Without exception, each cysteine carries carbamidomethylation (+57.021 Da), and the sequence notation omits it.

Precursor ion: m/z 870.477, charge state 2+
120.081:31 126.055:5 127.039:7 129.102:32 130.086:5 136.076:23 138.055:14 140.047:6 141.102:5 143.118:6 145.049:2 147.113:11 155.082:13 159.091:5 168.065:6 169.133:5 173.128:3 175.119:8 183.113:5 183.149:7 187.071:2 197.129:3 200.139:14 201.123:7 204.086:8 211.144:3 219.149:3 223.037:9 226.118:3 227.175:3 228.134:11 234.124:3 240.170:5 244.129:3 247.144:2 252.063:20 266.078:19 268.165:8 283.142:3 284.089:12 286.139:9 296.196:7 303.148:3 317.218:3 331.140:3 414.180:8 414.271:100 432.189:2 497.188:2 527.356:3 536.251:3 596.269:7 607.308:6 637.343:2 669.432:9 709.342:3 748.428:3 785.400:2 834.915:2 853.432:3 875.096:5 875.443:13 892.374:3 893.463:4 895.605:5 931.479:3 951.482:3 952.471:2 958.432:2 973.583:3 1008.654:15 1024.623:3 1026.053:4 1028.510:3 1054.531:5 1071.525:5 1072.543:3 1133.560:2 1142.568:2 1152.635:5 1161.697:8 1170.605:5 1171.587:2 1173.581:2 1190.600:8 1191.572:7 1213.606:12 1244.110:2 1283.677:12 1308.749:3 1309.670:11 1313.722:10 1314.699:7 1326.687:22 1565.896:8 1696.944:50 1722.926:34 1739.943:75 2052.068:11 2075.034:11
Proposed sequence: [+43.0058]-MKEFHELIAAIPGIK [75%]; none of these [25%]
Precursor neutral mass: 1738.939 Da
Peak assignments: 120.081 -> imm F, 129.102 -> y1-H2O, 130.086 -> y1-NH3, 147.113 -> y1, 268.165 -> int(IPG), 303.148 -> b2, 317.218 -> y3, 414.180 -> b3-H2O, 414.271 -> y4, 432.189 -> b3, 527.356 -> y5, 607.308 -> b10++, 669.432 -> y7, 895.605 -> y9, 958.432 -> b7, 1024.623 -> y10, 1071.525 -> b8, 1142.568 -> b9, 1161.697 -> y11, 1213.606 -> b10, 1308.749 -> y12, 1309.670 -> b11-NH3, 1326.687 -> b11, 1565.896 -> y14, 1739.943 -> precursor

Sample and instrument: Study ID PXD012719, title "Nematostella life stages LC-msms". The material is from Nematostella vectensis. Eggs dejellied with cysteine; lysis in 8 M urea/ammonium bicarbonate, DTT/iodoacetamide, trypsin digestion, C18 StageTip desalting; nanoUHPLC 180-min gradient on 50 cm PepMap C18, Q Exactive Plus, data-dependent top-15 HCD. Peptides were generated by digestion with trypsin. Charge deconvolution was applied to those fragments whose charge was readable.